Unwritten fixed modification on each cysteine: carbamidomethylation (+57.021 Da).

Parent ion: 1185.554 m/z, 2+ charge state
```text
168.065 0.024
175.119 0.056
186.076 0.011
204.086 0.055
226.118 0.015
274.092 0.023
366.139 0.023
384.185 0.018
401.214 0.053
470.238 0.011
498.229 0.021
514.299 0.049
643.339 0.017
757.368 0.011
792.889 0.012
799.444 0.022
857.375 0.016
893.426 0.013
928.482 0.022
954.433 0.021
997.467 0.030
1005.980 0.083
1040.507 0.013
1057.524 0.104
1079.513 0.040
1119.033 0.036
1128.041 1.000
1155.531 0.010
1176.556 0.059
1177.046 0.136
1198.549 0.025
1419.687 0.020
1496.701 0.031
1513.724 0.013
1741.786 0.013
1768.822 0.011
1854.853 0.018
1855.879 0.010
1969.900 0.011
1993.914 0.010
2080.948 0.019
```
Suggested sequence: DPFPQSNAPIMDEEREIPER
Conf.: confident, 99%
Molecular formula: C101H156N28O36S | Calculated mass: 2369.0958 Da | Share of listed intensity explained: 90% | Bond coverage: 15 of 19 | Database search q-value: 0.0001 | Observed mass: 2369.093 Da
Marked peaks:
```text
168.065 0.024 (none)
175.119 0.056 (y1)
186.076 0.011 (none)
204.086 0.055 (none)
226.118 0.015 (int. PQ)
274.092 0.023 (none)
366.139 0.023 (none)
384.185 0.018 (y3-NH3)
401.214 0.053 (y3)
470.238 0.011 (int. PFPQ)
498.229 0.021 (int. PQSNA)
514.299 0.049 (y4)
643.339 0.017 (y5)
757.368 0.011 (y12++)
792.889 0.012 (y13++)
799.444 0.022 (y6)
857.375 0.016 (b8)
893.426 0.013 (y15++)
928.482 0.022 (y7)
954.433 0.021 (b9)
997.467 0.030 (y17-NH3++)
1005.980 0.083 (y17++)
1040.507 0.013 (y8-NH3)
1057.524 0.104 (y8)
1079.513 0.040 (y18++)
1119.033 0.036 (y19-H2O++)
1128.041 1.000 (y19++)
1155.531 0.010 (y9-NH3)
1176.556 0.059 (precursor-H2O++)
1177.046 0.136 (precursor-NH3++)
1198.549 0.025 (b11)
1419.687 0.020 (none)
1496.701 0.031 (y12-NH3)
1513.724 0.013 (y12)
1741.786 0.013 (none)
1768.822 0.011 (y15-NH3)
1854.853 0.018 (none)
1855.879 0.010 (none)
1969.900 0.011 (b17)
1993.914 0.010 (y17-NH3)
2080.948 0.019 (none)
```

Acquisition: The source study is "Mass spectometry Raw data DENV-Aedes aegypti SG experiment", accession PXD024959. Organisms in this study: Aedes aegypti and Dengue virus. The study looks for Aedes aegypti salivary gland proteins that bind dengue virus particles. Sucrose-purified DENV2 virions were incubated with or without salivary gland extract, re-purified on a sucrose gradient and analysed by LC-MS/MS in three biological replicates. Candidate binders were then tested by RNAi in cells and mosquitoes. Protein cleavage by trypsin.